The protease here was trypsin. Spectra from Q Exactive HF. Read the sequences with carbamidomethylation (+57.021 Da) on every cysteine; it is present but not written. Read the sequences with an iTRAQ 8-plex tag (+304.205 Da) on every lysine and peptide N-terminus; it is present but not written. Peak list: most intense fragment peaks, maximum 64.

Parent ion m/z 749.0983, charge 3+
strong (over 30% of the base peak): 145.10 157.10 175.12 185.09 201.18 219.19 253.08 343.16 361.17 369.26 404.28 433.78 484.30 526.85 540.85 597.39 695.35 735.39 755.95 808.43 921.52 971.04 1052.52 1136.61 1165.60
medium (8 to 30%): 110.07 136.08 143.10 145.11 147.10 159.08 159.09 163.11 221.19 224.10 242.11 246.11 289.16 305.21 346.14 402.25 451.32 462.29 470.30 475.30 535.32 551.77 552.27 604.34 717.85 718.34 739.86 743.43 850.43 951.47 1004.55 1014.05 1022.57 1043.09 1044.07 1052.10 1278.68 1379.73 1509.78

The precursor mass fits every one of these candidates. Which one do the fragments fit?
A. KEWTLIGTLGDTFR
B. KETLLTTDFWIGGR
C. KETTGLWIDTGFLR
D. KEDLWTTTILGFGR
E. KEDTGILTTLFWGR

The answer is B, KETLLTTDFWIGGR. How many b and y ions match? 4 for A, 16 for B, 6 for C, 4 for D and 4 for E.

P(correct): 0.99
Annotation: 159.09 immonium W | 175.12 y1 | 289.16 y3 | 369.26 b1^2 | 402.25 y4 | 433.78 b2^2 | 475.30 b3-H2O^2 | 484.30 b3^2 | 540.85 b4^2 | 597.39 b5^2 | 735.39 y6 | 755.95 b8^2 | 850.43 y7 | 951.47 y8 | 1052.52 y9 | 1165.60 y10 | 1278.68 y11 | 1379.73 y12